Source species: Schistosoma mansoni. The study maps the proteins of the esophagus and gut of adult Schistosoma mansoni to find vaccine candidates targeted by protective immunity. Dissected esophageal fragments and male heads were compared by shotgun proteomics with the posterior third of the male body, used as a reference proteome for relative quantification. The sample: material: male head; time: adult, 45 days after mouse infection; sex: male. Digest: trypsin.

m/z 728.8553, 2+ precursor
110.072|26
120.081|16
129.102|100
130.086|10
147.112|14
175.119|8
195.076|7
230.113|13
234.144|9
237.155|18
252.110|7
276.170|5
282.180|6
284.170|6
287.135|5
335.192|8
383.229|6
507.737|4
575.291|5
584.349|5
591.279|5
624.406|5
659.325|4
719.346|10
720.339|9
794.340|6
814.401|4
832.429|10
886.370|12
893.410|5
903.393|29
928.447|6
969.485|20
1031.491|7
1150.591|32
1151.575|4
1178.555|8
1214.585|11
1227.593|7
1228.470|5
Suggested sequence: TQGEINHNEVTSK (99%)
Modified residues: none
Monoisotopic mass: 1455.6954 Da
Error: +0.5 ppm
Share of listed intensity explained: 44%
Cleavages seen: 7 of 12
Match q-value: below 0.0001
Organism: Schistosoma mansoni
Order not shown by the fragments: T1-Q2, E4-I5, H7-V10
Interpreted peaks: 129.102 = y1-H2O+ | 110.072 = imm H | 147.112 = y1+ | 230.113 = b2+ | 130.086 = y1-NH3+ | 234.144 = y2+ | 720.339 = precursor-NH3++ | 335.192 = y3+ | 1227.593 = y11+ | 928.447 = y8+ | 287.135 = b3+ | 814.401 = y7+
Another precursor seems to contribute: KLPM[Oxidation]HLQSSQNR, 2+, precursor 727.88. Ions: 175.119 = y1+ | 591.279 = y5+ | 719.346 = y6+ | 832.429 = y7+ | 969.485 = y8+